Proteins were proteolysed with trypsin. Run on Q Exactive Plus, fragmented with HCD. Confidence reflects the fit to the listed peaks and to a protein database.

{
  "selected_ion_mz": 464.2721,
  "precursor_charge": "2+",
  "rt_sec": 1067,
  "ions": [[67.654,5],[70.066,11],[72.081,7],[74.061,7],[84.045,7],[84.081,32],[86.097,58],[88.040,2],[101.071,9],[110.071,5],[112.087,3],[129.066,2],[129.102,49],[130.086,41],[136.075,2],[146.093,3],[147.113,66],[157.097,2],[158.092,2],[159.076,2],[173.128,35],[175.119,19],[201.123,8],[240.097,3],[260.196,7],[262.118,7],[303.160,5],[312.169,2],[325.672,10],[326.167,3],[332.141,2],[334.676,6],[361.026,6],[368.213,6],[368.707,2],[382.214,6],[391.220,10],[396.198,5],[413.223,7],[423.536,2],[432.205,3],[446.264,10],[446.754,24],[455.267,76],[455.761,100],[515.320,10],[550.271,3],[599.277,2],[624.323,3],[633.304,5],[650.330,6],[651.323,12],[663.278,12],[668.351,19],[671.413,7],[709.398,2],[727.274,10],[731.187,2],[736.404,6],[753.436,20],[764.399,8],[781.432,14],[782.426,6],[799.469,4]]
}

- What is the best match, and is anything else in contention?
  * QQRPGTIK (high)

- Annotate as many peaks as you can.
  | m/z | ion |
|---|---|
| 70.07 | immonium P |
| 74.06 | immonium T |
| 84.05 | immonium Q-NH3 |
| 84.08 | immonium K-NH3 |
| 86.10 | immonium L/I |
| 101.07 | a1 |
| 112.09 | immonium R-NH3 |
| 129.10 | y1-H2O |
| 130.09 | y1-NH3 |
| 147.11 | y1 |
| 159.08 | internal GT |
| 201.12 | y4-NH3²⁺ |
| 240.10 | b2-NH3 |
| 260.20 | y2 |
| 325.67 | b6-H2O²⁺ |
| 326.17 | b6-NH3²⁺ |
| 334.68 | b6²⁺ |
| 382.21 | b7-H2O²⁺ |
| 391.22 | b7²⁺ |
| 396.20 | b3-NH3 |
| 413.22 | b3 |
| 455.27 | parent-H2O²⁺ |
| 455.76 | parent-NH3²⁺ |
| 515.32 | y5 |
| 550.27 | b5-NH3 |
| 650.33 | b6-H2O |
| 651.32 | b6-NH3 |
| 668.35 | b6 |
| 671.41 | y6 |
| 753.44 | a7 |
| 764.40 | b7-NH3 |
| 781.43 | b7 |
| 799.47 | y7 |

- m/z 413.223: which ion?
  The signal at m/z 413.223 is annotated b3: the first 3 residues (QQR), charge 1+.

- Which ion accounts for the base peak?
  Identity of m/z 455.761: parent-NH3²⁺ - the whole peptide after loss of ammonia.